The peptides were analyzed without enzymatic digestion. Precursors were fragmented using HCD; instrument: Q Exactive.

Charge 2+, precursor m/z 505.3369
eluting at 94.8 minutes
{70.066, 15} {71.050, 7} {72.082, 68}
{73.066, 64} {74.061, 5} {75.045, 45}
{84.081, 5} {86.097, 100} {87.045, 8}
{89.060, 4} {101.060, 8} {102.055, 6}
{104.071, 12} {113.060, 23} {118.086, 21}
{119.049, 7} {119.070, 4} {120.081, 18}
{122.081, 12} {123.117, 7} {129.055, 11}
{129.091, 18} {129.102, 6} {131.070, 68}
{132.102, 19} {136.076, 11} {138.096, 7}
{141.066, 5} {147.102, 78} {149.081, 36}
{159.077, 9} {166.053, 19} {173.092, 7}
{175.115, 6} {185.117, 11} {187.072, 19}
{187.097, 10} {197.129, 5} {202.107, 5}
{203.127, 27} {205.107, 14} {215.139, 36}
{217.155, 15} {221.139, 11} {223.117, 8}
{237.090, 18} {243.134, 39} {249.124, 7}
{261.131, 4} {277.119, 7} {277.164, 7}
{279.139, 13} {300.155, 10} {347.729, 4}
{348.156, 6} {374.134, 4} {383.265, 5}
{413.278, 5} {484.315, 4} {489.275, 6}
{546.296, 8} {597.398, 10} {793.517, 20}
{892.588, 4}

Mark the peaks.
118.09 → y1 +V
217.16 → y2 +V
413.28 → y4 +PV
243.13 → b2 +LE
484.32 → b4 +IK
597.40 → b5 +I
347.73 → b6++ +P
793.52 → b7 +V
892.59 → b8 +V
215.14 → a2
70.07 → immonium P
72.08 → immonium V
84.08 → immonium K-NH3
86.10 → immonium L/I
102.06 → immonium E

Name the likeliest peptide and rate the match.
LEIKIPVVV - confident

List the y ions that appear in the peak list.
y1, y2 and y4.